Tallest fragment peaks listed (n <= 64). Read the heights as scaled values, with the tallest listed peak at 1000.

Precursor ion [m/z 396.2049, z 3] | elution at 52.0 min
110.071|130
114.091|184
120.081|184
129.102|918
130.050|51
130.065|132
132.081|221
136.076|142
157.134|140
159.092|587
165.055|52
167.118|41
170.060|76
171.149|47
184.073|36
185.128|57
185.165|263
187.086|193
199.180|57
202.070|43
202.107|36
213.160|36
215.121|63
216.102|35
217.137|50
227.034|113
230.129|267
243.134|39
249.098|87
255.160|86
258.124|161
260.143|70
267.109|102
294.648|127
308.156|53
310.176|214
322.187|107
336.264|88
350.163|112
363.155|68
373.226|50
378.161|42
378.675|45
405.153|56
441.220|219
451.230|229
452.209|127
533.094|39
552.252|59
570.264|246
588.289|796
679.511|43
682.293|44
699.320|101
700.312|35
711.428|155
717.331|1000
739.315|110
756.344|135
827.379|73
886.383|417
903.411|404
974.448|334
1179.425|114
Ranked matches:
* VLAWEHERF - 99%
Bonds covered: 6 of 8
From protein: BOS complex subunit NCLN (NCLN, Q969V3)
Position in protein: 367-375
Order taken from the database: V1-L2, R8-F9
Peak labels:
* 322.187 = y2
* 451.230 = y3
* 588.289 = y4
* 294.648 = y4++
* 717.331 = y5
* 903.411 = y6
* 452.209 = y6++
* 974.448 = y7
* 213.160 = b2
* 699.320 = y5-H2O
* 350.163 = y5-H2O++
* 886.383 = y6-NH3
* 185.165 = a2
* 157.134 = int(LA-CO)
* 185.128 = int(LA)
* 230.129 = int(AW-CO)
* 249.098 = int(EH-H2O)
* 258.124 = int(AW)
* 267.109 = int(EH)
* 552.252 = int(EHER)
* 110.071 = Imm-H
* 120.081 = Imm-F
* 159.092 = Imm-W

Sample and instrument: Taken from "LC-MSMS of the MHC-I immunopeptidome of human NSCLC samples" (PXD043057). Organism: Homo sapiens. Sample conditions: material: lung tumor tissue; clinical group: non-small cell lung carcinoma; extract: MHC class I immunoprecipitation (W6/32), eluted peptides. These peptides were analyzed without prior protease digestion. Spectra from orbitrap.